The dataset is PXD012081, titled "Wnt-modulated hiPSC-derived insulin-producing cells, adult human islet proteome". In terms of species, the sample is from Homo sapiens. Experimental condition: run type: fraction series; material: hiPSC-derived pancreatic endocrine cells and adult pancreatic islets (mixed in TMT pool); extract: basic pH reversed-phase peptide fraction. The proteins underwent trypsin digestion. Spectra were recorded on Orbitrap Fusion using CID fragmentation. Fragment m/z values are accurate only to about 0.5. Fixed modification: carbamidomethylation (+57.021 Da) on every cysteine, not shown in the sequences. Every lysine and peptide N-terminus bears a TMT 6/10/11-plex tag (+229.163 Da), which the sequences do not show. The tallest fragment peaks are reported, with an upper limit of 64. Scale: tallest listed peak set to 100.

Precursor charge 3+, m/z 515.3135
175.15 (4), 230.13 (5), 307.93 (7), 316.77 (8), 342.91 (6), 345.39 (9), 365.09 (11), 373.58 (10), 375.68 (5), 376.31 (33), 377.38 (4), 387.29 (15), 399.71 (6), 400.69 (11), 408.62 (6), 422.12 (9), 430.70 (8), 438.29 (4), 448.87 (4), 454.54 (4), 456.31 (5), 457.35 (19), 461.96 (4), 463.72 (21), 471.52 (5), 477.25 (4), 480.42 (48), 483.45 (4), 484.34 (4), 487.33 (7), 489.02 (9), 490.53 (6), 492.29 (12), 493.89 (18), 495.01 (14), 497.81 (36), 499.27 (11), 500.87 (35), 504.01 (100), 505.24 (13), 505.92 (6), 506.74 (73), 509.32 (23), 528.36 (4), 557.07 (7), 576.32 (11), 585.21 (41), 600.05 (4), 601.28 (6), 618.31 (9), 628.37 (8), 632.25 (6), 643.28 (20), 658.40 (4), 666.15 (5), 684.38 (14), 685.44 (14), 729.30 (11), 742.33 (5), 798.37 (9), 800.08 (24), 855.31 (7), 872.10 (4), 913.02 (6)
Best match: IIEVNQNQK (prob. 99%)
Calculated monoisotopic mass: 1542.9135 Da | Backbone bonds with an ion: 7 of 8 | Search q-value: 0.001 | Neutral mass: 1542.919 Da
Interpreted peaks:
373.58 y4^2
376.31 y1
377.38 y1 13C
399.71 b5^2
430.70 y5^2
438.29 b2-18
456.31 b2
463.72 b6^2
480.42 y6^2
504.01 y2
509.32 precursor-18^3
585.21 b3 or b8^2
618.31 y3
684.38 b4
729.30 y4-17
798.37 b5